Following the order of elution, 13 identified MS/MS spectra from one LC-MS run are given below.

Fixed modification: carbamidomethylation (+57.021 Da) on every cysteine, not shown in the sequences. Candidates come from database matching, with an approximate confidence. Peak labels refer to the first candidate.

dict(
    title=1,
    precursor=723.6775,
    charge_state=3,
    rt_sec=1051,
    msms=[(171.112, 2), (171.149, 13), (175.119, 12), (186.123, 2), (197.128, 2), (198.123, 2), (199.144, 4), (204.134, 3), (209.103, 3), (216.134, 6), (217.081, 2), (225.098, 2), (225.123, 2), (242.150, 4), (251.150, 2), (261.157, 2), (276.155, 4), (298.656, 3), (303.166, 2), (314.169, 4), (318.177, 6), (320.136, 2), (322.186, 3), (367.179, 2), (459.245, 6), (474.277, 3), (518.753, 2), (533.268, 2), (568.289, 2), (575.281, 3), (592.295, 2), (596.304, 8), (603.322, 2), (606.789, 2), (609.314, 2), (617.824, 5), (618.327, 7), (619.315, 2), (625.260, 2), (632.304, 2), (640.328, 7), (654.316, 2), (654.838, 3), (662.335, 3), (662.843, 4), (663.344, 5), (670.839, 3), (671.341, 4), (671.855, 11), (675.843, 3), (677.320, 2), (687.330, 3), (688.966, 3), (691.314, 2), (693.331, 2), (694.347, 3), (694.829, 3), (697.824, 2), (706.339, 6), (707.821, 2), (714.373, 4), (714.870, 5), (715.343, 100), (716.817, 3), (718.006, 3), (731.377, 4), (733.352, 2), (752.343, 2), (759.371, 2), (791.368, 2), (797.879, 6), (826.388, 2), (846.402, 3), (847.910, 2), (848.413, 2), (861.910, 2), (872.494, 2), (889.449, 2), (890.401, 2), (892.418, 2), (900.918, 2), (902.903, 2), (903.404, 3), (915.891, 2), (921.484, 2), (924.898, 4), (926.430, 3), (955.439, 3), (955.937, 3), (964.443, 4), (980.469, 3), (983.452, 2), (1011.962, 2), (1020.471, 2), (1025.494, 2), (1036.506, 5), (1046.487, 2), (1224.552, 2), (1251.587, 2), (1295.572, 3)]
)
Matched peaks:
204.134,y2
261.157,y3
318.177,y4
575.281,y7
640.328,b10++
675.843,b11++
797.879,b13++
826.388,b14++
861.910,b15++
926.430,b16++
983.452,b18++
1011.962,b19++
186.123,y2-H2O
718.006,precursor-NH3+++
Best hit: RLQQQQRPEDAEDGAEGGGK - probable, 85%
Error: -4.6 ppm
Bond coverage: 9 of 19

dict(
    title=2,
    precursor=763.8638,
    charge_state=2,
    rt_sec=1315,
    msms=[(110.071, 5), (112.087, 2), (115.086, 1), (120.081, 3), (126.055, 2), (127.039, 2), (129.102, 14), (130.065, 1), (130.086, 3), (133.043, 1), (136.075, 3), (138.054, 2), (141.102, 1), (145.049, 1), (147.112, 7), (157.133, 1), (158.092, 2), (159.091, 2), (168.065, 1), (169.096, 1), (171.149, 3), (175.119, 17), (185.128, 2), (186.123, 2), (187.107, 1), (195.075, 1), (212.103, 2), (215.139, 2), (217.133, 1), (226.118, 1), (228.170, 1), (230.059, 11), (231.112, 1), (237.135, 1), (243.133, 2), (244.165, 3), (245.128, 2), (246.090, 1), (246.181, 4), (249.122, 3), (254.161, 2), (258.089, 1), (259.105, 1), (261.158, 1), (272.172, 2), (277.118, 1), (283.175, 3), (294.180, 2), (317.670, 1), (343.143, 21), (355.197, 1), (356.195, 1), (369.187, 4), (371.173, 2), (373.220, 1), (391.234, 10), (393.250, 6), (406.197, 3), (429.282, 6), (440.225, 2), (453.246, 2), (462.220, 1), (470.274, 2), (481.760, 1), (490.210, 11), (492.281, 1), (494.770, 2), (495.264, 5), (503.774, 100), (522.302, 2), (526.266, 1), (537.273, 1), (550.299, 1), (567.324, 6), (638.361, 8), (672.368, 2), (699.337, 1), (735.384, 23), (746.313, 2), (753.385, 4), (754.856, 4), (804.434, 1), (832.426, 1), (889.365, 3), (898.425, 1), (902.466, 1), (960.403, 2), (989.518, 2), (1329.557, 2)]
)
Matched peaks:
175.119,y1
373.220,y3
470.274,y4
567.324,y5
638.361,y6
753.385,y7
503.774,y9++
699.337,y12++
277.118,b2
889.365,b7
960.403,b8
158.092,y1-NH3
356.195,y3-NH3
453.246,y4-NH3
550.299,y5-NH3
735.384,y7-H2O
989.518,y9-NH3
494.770,y9-H2O++
495.264,y9-NH3++
259.105,b2-H2O
249.122,a2
754.856,precursor-H2O++
141.102,internal AP-CO
169.096,internal AP
254.161,internal PR
369.187,internal DPR
440.225,internal PRDA
537.273,internal PRDAP
112.087,imm(R-NH3)
120.081,imm(F)
Best hit: EFEDPRDAPPPTR - secure, 99%
Error: -2.0 ppm
Bond coverage: 9 of 12

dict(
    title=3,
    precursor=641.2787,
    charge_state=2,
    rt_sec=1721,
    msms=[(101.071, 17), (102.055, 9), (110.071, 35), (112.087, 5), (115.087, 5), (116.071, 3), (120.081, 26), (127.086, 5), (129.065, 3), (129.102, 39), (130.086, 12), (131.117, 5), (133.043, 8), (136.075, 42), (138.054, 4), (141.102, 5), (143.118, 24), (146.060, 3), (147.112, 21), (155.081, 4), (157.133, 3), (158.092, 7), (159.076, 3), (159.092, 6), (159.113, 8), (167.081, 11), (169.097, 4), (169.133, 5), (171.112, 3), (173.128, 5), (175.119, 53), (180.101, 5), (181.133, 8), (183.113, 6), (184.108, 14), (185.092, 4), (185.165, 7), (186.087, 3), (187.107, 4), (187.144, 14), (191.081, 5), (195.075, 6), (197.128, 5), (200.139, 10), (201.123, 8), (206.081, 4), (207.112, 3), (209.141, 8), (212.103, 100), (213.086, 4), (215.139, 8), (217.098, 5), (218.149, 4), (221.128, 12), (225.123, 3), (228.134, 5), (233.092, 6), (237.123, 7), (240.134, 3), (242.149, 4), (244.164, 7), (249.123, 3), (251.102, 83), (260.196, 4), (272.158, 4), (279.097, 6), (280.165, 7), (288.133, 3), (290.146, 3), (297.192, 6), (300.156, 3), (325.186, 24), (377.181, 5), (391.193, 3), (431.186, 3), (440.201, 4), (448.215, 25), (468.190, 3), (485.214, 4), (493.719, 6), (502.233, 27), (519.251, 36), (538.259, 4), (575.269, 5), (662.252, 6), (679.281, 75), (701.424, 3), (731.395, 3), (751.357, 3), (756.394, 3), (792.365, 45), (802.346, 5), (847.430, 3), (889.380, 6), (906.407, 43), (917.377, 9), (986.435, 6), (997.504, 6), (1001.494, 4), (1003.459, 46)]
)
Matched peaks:
175.119,y1
290.146,y2
391.193,y3
448.215,y4
519.251,y5
679.281,y6
792.365,y7
906.407,y8
1003.459,y9
502.233,y9++
279.097,b2
158.092,y1-NH3
431.186,y4-NH3
662.252,y6-NH3
889.380,y8-NH3
986.435,y9-NH3
493.719,y9-NH3++
251.102,a2
101.071,internal AG-CO
129.065,internal AG
159.076,internal GT
184.108,internal PN-CO
200.139,internal NI-CO
212.103,internal PN
228.134,internal NI
325.186,internal PNI
485.214,internal PNIC
112.087,imm(R-NH3)
133.043,imm(C(cam))
136.075,imm(Y)
Best hit: DYPNICAGTDR - secure, 99%
Error: -2.1 ppm
Bond coverage: 9 of 10

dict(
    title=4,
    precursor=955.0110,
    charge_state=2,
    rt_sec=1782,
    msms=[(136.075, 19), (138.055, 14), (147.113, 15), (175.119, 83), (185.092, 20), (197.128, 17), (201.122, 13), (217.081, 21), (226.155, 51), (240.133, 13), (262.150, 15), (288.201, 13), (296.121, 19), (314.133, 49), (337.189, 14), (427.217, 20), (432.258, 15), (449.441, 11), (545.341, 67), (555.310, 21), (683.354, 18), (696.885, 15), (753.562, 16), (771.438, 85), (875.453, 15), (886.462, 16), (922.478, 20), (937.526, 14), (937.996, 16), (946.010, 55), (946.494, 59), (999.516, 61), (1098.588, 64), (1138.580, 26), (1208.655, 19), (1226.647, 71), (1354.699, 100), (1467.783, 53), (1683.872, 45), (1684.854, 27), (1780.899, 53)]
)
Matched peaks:
175.119,y1
262.150,y2
432.258,y4
545.341,y5
771.438,y7
999.516,y9
1098.588,y10
1226.647,y11
1354.699,y12
1467.783,y13
1683.872,y15
1780.899,y16
226.155,b2
555.310,b5
1138.580,b10
1208.655,y11-H2O
946.010,precursor-H2O++
946.494,precursor-NH3++
185.092,internal PS
201.122,internal LS
217.081,internal SE
296.121,internal PSE-H2O
314.133,internal PSE
427.217,internal PSEI
Best hit: KPSEIQQVNNPELGLSR - secure, 99%
Error: +0.5 ppm
Bond coverage: 12 of 16

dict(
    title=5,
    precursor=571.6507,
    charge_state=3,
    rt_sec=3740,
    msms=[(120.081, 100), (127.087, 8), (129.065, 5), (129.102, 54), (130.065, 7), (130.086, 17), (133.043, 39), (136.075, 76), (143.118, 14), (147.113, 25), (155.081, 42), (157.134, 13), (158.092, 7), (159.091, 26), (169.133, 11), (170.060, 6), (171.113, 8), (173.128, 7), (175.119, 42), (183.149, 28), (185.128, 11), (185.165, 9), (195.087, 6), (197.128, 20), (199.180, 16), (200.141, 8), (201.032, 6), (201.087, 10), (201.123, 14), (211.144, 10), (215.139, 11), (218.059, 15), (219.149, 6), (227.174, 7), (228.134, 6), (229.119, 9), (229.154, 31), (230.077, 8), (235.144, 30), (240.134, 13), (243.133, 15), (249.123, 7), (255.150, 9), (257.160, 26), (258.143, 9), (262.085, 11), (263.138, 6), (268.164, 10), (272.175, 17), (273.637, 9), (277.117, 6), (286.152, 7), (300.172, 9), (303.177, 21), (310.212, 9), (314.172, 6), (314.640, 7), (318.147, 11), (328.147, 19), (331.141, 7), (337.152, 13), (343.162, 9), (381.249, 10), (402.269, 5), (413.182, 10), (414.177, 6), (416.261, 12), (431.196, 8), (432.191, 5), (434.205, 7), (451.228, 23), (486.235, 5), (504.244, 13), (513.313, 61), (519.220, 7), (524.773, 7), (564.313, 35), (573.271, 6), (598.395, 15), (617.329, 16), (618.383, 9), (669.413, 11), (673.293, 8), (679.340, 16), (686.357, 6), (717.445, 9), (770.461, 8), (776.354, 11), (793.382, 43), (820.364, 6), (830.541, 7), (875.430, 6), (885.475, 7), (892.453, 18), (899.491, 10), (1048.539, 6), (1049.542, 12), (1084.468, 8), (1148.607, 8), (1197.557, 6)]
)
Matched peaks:
175.119,y1
303.177,y3
416.261,y4
513.313,y5
257.160,y5++
770.461,y8
899.491,y9
218.059,b2
331.141,b3
573.271,b5
686.357,b6
158.092,y1-NH3
286.152,y3-NH3
618.383,y12-H2O++
133.043,imm(C(cam))
Best hit: GCLELIKETGVPIAGR - secure, 99%
Error: +0.7 ppm
Bond coverage: 10 of 15

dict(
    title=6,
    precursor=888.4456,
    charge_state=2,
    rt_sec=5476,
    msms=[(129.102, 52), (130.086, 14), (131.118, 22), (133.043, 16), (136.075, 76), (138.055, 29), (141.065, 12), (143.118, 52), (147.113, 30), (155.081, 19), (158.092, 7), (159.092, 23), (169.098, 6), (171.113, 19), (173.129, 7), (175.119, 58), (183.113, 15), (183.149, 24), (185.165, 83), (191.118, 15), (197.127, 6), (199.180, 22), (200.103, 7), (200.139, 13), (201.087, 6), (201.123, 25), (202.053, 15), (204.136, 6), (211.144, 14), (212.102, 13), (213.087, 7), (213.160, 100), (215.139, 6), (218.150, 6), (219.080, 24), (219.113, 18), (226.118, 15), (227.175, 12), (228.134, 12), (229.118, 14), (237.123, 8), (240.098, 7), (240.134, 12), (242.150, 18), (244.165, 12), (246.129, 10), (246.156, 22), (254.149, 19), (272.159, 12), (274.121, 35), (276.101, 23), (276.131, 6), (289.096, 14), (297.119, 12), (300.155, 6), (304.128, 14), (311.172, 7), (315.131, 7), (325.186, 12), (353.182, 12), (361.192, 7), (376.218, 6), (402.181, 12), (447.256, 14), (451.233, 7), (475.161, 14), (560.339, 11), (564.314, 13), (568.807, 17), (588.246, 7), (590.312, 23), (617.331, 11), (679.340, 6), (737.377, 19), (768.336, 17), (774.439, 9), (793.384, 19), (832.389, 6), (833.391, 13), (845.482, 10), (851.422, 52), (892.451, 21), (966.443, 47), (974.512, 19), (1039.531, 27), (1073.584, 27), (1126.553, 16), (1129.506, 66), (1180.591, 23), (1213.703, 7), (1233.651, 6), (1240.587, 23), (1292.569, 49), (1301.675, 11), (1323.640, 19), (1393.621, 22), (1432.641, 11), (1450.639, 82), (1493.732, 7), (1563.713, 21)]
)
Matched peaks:
175.119,y1
246.156,y2
590.312,y5
737.377,y6
851.422,y7
966.443,y8
1129.506,y9
1292.569,y10
1393.621,y11
1450.639,y12
1563.713,y13
213.160,b2
158.092,y1-NH3
1432.641,y12-H2O
185.165,a2
254.149,internal IGT-H2O
272.159,internal IGT
133.043,imm(C(cam))
136.075,imm(Y)
Best hit: VLIGTYYDNFCAIAR - secure, 99%
Error: +3.0 ppm
Bond coverage: 11 of 14

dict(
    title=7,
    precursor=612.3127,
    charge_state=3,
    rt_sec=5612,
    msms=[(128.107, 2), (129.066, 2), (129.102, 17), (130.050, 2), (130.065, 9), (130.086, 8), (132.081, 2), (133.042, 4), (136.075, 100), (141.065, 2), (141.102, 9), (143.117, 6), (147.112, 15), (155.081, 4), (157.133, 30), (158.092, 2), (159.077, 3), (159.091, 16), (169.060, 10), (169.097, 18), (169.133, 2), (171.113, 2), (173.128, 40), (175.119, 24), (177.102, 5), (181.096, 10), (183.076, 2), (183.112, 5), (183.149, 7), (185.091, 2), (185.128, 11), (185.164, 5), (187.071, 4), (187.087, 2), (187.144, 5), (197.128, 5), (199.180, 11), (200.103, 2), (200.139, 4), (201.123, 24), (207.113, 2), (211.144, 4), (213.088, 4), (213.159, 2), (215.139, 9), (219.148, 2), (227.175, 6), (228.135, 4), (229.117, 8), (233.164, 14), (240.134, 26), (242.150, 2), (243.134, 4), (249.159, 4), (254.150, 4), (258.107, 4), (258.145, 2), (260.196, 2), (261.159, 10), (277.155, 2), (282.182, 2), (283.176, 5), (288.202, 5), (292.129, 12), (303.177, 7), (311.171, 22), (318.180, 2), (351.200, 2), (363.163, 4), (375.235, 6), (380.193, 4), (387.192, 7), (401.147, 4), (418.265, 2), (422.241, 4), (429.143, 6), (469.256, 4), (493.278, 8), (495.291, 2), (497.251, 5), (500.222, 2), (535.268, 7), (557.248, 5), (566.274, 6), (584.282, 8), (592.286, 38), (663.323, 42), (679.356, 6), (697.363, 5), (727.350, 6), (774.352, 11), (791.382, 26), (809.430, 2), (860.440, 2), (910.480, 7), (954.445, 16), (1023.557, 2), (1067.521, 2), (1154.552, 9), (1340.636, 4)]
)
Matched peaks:
175.119,y1
288.202,y2
375.235,y3
535.268,y4
592.286,y5
663.323,y6
791.382,y7
954.445,y8
1067.521,y9
1154.552,y10
1340.636,y11
185.128,b2
282.182,b3
495.291,b6
158.092,y1-NH3
774.352,y7-NH3
387.192,y7-H2O++
157.133,a2
129.066,internal AG
141.102,internal PA-CO
169.097,internal PA
173.128,internal SL-CO
183.112,internal SL-H2O
183.149,internal LP-CO
200.103,internal QA
201.123,internal SL
211.144,internal LP
240.134,internal PAA
249.159,internal LY-CO
277.155,internal LY
292.129,internal YQ
311.171,internal PAAA
363.163,internal YQA
497.251,internal PAAAW
584.282,internal PAAAWS
133.042,imm(C(cam))
136.075,imm(Y)
159.091,imm(W)
Best hit: ALPAAAWSLYQAGCSLR - secure, 99%
Error: -1.8 ppm
Bond coverage: 13 of 16

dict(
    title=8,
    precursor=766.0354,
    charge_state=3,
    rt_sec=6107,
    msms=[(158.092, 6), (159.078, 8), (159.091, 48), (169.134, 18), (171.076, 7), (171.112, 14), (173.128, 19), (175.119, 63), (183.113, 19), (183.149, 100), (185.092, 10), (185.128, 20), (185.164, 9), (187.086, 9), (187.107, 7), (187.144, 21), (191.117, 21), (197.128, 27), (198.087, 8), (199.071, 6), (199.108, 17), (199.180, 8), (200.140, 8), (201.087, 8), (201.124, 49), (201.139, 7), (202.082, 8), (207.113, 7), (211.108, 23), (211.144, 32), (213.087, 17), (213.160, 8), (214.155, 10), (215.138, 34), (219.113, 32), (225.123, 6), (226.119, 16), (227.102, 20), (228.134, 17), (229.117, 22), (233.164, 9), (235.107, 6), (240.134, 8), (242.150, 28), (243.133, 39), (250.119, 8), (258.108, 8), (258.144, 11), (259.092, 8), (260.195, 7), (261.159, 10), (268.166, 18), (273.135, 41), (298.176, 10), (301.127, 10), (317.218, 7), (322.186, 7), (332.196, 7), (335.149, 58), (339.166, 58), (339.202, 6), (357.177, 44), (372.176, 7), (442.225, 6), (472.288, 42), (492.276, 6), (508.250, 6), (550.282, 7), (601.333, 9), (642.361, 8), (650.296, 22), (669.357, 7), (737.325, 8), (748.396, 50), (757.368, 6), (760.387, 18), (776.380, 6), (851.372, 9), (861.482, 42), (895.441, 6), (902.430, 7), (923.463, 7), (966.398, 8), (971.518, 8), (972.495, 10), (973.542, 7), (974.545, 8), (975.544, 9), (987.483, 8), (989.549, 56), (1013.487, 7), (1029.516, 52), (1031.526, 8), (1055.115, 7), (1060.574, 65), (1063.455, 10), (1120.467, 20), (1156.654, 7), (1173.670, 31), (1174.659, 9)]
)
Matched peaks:
175.119,y1
335.149,y2
650.296,y5
737.325,y6
851.372,y7
966.398,y8
1063.455,y9
1120.467,y10
219.113,b2
332.196,b3
158.092,y1-NH3
191.117,a2
Best hit: AFLEPLGLAYTGPDNSSIDCR - probable, 90%
Error: +0.1 ppm
Bond coverage: 10 of 20
Likely co-fragmented peptide: EVQLAQIFEPLSR (2+, m/z 765.42): b2 229.117, b3 357.177, y4 472.288, y5 601.333, b6 669.357, y6 748.396, y7 861.482, y9 1060.574, y10 1173.670

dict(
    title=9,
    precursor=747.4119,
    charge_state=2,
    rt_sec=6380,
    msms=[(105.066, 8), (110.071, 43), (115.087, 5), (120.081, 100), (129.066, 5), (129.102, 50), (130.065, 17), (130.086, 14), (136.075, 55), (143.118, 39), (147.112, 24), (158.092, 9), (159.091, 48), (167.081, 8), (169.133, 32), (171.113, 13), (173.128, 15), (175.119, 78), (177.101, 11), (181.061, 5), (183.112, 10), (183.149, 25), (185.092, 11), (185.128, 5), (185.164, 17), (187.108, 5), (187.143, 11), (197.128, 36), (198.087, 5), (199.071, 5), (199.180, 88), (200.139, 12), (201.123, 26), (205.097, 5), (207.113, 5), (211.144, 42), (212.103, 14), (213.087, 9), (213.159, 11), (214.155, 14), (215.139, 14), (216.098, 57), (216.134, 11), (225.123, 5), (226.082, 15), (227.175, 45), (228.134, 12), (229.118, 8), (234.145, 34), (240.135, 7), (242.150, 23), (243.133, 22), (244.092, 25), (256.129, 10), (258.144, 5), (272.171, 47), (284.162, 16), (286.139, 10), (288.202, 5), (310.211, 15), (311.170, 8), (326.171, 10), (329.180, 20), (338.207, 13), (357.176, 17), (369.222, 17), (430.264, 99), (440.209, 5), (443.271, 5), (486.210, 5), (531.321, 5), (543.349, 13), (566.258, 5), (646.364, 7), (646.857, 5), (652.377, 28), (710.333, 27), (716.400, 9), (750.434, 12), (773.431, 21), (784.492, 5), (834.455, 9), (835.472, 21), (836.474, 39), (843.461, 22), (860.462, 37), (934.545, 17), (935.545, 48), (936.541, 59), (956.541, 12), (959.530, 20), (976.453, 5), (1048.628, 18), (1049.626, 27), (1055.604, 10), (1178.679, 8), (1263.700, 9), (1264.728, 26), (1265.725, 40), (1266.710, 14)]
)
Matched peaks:
147.112,y1
234.145,y2
430.264,y4
543.349,y5
784.492,y7
225.123,b2
338.207,b3
710.333,b6
129.102,y1-H2O
130.086,y1-NH3
216.134,y2-H2O
207.113,b2-H2O
197.128,a2
310.211,a3
Best hit: (-17.03)-QILENELQIPVSK - probable, 90%
Error: -3.0 ppm
Bond coverage: 7 of 12

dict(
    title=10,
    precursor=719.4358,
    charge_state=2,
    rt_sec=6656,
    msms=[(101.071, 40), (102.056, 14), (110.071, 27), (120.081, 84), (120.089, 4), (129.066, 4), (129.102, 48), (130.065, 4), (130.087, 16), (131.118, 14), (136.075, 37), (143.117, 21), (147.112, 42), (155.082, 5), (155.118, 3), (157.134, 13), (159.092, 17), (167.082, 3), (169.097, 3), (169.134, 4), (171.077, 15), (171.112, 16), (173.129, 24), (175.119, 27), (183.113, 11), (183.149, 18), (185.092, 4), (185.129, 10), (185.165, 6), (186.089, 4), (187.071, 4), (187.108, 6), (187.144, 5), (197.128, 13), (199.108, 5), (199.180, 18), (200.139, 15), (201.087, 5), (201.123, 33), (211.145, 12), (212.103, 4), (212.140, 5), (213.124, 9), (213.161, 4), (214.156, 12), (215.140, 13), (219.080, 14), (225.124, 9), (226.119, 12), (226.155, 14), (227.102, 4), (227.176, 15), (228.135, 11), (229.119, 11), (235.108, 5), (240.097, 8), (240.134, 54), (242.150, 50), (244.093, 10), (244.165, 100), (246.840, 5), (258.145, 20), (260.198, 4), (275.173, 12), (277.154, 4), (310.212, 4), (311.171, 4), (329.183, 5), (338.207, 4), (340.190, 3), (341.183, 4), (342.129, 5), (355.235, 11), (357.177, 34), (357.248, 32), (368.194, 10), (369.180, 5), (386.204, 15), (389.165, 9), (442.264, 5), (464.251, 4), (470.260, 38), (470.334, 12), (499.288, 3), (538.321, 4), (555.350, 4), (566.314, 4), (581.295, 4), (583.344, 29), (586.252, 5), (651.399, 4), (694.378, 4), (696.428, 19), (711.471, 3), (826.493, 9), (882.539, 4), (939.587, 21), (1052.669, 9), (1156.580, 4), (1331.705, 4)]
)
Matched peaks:
147.112,y1
244.165,y2
357.248,y3
470.334,y4
711.471,y6
826.493,y7
939.587,y8
1052.669,y9
258.145,b3
386.204,b4
499.288,b5
129.102,y1-H2O
130.087,y1-NH3
226.155,y2-H2O
240.134,b3-H2O
368.194,b4-H2O
369.180,b4-NH3
311.171,internal SLQ-H2O
329.183,internal SLQ
355.235,internal LQI
357.177,internal LDQ
442.264,internal SLQI
470.260,internal QILD
101.071,imm(Q)
Best hit: GSLQILDQLLLPK - secure, 99%
Error: -2.2 ppm
Bond coverage: 9 of 12

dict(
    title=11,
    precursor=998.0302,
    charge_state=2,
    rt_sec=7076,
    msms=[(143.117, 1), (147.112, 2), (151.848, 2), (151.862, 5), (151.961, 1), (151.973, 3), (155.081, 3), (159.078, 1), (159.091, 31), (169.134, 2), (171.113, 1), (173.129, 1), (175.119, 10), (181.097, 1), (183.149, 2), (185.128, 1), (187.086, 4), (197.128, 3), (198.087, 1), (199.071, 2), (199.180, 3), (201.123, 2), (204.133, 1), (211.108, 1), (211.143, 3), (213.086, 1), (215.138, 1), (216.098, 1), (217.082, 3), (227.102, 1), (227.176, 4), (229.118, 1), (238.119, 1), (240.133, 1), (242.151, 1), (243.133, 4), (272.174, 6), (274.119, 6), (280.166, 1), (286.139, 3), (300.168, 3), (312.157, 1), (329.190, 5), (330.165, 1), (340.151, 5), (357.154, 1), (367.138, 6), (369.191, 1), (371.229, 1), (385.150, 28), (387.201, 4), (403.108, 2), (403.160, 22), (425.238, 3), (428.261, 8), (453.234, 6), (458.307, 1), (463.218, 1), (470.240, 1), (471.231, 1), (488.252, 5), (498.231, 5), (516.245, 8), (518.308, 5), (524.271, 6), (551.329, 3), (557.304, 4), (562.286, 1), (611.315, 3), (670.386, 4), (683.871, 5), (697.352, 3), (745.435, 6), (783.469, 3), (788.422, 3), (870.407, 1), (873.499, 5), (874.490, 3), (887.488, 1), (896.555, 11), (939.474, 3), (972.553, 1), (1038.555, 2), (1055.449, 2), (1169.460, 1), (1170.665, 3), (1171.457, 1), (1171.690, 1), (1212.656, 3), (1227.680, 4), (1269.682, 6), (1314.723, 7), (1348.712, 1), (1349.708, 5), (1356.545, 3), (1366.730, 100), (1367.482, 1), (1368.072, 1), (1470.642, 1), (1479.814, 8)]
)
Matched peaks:
175.119,y1
272.174,y2
329.190,y3
428.261,y4
557.304,y5
670.386,y6
783.469,y7
896.555,y8
1212.656,y11
1269.682,y12
1366.730,y13
683.871,y13++
1479.814,y14
217.082,b2
403.160,b3
516.245,b4
1348.712,y13-H2O
1349.708,y13-NH3
199.071,b2-H2O
385.150,b3-H2O
498.231,b4-H2O
611.315,b5-H2O
488.252,a4
155.081,internal PG
183.149,internal LP-CO
199.180,internal LL-CO
201.123,internal DL-CO
211.143,internal LP
215.138,internal LE-CO
227.176,internal LL
229.118,internal DL
243.133,internal LE
274.119,internal SW
286.139,internal EVG
300.168,internal WL
369.191,internal SWL-H2O
387.201,internal SWL
159.091,imm(W)
Best hit: ESWLLPGSNDLLLEVGPR - secure, 99%
Error: -0.7 ppm
Bond coverage: 14 of 17

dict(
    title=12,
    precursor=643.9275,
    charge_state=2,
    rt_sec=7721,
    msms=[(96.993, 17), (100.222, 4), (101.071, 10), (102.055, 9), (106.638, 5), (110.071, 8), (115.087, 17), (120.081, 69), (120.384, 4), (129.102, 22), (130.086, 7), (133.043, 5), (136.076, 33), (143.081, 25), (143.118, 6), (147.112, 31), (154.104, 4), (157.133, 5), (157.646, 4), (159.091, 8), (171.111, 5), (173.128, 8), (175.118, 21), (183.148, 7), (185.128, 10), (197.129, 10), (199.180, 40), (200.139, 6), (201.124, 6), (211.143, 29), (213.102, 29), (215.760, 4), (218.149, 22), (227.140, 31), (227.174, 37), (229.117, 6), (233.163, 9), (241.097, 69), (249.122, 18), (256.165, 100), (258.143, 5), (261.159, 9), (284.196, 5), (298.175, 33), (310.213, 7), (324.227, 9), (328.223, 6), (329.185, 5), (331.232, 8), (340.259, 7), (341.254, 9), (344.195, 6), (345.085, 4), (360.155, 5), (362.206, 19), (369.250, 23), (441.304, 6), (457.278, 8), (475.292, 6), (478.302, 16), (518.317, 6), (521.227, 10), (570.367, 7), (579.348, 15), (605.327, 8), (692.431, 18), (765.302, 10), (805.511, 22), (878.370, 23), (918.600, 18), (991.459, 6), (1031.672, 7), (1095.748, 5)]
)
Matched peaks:
147.112,y1
218.149,y2
331.232,y3
478.302,y4
579.348,y5
692.431,y6
805.511,y7
918.600,y8
143.081,b2
256.165,b3
369.250,b4
129.102,y1-H2O
130.086,y1-NH3
200.139,y2-H2O
201.124,y2-NH3
115.087,a2
341.254,a4
310.213,internal LLT-H2O
328.223,internal LLT
340.259,internal LLL
344.195,internal LTF-H2O
362.206,internal LTF
441.304,internal LLLT
475.292,internal LLTF
120.081,imm(F)
Best hit: AALLLLLTFLAK - secure, 99%
Error: +2.4 ppm
Bond coverage: 10 of 11

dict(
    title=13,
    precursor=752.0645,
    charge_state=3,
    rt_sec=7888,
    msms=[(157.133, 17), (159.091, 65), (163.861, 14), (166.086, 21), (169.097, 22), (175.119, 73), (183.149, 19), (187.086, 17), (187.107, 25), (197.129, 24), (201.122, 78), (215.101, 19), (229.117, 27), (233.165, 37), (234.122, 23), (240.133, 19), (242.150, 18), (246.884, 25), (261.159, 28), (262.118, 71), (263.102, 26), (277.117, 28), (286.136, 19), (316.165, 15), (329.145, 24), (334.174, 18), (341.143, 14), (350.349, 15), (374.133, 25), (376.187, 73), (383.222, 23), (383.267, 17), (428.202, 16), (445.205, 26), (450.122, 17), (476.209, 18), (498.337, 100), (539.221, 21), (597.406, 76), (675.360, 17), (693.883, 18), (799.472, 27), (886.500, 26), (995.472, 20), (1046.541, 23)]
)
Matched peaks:
175.119,y1
498.337,y4
597.406,y5
799.472,y7
886.500,y8
1046.541,y9
261.159,b2
376.187,b3
675.360,b6-H2O
233.165,a2
Best hit: LFDFLGSLLTTCSSDVPLLR - probable, 90%
Error: +0.1 ppm
Bond coverage: 8 of 19

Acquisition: The material is from Homo sapiens. The study examines how stable lentiviral overexpression of HDAC5 changes the proteome of four urothelial carcinoma cell lines (RT112, VM-Cub-1, SW1710, UM-UC-3), each compared with its vector-only control. A benign immortalized urothelial cell line (HBLAK) with vector only was included as a non-cancerous reference. Recorded for this sample: strain: UM-UC-3; material: cultured cells; genotype: HDAC5 overexpression (lentiviral); health: urothelial carcinoma; medium: DMEM GlutaMAX with 10% fetal calf serum. The enzyme used for digestion was trypsin. Tandem mass spectra were obtained on Q Exactive by means of HCD fragmentation.